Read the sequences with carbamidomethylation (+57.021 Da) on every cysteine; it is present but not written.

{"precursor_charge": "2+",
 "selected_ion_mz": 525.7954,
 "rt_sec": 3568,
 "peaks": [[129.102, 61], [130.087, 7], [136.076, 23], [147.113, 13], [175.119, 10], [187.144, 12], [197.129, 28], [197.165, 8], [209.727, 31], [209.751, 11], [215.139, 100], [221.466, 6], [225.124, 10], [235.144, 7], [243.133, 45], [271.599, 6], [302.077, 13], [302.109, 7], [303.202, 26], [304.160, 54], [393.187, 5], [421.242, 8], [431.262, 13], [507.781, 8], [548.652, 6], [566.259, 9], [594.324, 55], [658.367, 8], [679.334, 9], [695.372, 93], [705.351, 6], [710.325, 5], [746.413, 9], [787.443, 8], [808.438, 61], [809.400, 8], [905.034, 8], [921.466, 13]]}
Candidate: ELLTYQGVK [high, 99%]
Formula: C48H79N11O15
Precursor mass error: +0.5 ppm
Explained intensity: 55%
Cleavages seen: 6 of 8
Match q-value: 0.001
Observed mass: 1049.576 Da
Ion assignments: 129.102 (y1-H2O), 130.087 (y1-NH3), 136.076 (immonium Y), 147.113 (y1), 215.139 (a2), 225.124 (b2-H2O), 243.133 (b2), 303.202 (y3), 431.262 (y4), 594.324 (y5), 695.372 (y6)

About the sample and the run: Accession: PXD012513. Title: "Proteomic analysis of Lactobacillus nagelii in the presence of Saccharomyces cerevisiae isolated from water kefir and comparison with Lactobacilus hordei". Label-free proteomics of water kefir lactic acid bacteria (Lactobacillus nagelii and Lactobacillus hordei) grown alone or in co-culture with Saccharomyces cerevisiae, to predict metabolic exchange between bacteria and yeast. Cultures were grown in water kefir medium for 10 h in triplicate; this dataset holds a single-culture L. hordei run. Recorded for this sample: organism: Liquorilactobacillus hordei; strain: TMW 1.1822; material: whole culture cells; treatment: none (single culture); time: 10 hour; medium: water kefir medium. Digestion protease: trypsin. Instrument: Q Exactive HF (fragmentation by HCD).